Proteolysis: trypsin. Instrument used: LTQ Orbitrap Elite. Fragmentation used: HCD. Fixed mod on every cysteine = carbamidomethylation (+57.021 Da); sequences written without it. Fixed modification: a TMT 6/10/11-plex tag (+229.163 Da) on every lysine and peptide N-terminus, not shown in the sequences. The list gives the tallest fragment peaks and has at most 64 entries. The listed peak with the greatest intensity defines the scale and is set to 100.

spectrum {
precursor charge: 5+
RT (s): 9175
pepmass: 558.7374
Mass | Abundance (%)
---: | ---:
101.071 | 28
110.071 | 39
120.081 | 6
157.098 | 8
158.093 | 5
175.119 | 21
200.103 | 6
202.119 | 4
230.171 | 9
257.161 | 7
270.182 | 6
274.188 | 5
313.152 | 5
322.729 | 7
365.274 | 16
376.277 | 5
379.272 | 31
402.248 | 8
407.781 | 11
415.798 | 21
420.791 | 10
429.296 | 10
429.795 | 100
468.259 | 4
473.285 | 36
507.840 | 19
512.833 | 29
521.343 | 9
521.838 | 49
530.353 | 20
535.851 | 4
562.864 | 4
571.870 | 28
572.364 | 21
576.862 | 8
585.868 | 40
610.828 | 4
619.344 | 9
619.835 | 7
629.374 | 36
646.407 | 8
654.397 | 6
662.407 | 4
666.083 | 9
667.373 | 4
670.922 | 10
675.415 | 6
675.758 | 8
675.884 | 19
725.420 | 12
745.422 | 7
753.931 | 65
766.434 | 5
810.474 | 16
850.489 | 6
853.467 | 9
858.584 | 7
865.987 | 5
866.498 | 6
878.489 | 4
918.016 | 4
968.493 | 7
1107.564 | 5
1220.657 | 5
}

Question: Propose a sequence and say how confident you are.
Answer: KGLTPSQIGVILRDSHGVAQVR
Confidence: 0.99

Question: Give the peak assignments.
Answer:
  101.071 imm Q
  110.071 imm H
  157.098 int(GV)
  158.093 y1-NH3
  175.119 y1
  200.103 int(AQ)
  230.171 intact tag
  257.161 y2-NH3
  270.182 int(IGV)
  274.188 y2
  313.152 int(PSQ)
  322.729 b2^2
  379.272 b3^2
  402.248 y3
  420.791 b4-H2O^2
  429.795 b4^2
  473.285 y4
  512.833 b6-H2O^2
  521.838 b6^2
  576.862 b7-H2O^2
  585.868 b7^2
  610.828 y11-NH3^2
  619.344 y11^2
  629.374 y6
  646.407 b14^3
  662.407 b9-NH3^2
  667.373 y12-NH3^2
  670.922 b9^2
  675.415 b15^3
  675.884 y12^2
  725.420 y13^2
  745.422 y14-NH3^2
  753.931 y14^2
  766.434 y7
  810.474 y15^2
  853.467 y8
  858.584 b4
  865.987 y16-NH3^2
  918.016 y17^2
  968.493 y9
  1107.564 y10-NH3
  1220.657 y11-NH3

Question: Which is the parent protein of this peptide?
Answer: Small ribosomal subunit protein uS15 (Rps13, P62301), residues 43 to 64.

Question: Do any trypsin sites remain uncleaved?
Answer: Yes; the enzyme missed 2, after K1 and R13.

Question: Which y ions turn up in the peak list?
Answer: y1, y2, y3, y4, y6, y7, y8, y9, y11, y12, y13, y14, y15 and y17.